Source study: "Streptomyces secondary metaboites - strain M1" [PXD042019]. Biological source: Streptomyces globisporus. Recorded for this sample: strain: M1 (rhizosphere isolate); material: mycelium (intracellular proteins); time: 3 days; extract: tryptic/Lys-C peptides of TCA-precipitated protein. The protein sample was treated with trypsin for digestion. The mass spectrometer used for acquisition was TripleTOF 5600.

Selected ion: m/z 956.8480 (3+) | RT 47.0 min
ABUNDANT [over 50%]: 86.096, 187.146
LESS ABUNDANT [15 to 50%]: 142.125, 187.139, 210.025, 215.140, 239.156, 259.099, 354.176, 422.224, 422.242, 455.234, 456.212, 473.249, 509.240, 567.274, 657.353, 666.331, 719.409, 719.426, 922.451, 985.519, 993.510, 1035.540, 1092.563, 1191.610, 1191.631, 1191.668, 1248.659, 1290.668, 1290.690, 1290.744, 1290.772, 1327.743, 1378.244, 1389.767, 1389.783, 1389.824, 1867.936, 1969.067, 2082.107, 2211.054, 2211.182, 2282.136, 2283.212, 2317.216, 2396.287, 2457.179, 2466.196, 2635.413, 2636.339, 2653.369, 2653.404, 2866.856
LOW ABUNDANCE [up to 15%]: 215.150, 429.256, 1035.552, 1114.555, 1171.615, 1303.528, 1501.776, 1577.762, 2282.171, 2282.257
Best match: ITSGNLAELIDQSHVVGVTTNPSIFQK (fairly high)
Molecular formula: C126H206N34O42; Calculated monoisotopic mass: 2867.5029 Da; Mass error: +6.7 ppm; Explained intensity: 34%; Cleavages seen: 12 of 26; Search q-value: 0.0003; Species: Streptomyces globisporus; Neutral mass: 2867.522 Da; Order not fixed by the main ion series: S3-N5, E8-L9, I10-H14, G17-V18, T19-N21, P22-I24, F25-K27
Assignments:
mz,ion
422.24,y3
719.41,y6
1035.55,y9
1191.63,y11
1290.69,y12
1389.77,y13
985.52,y18²⁺
2283.21,y21
2396.29,y22
1378.24,y26²⁺
215.14,b2
657.35,b7
2636.34,y25-H2O
456.21,b5-NH3
187.15,a2
86.10,L/I immonium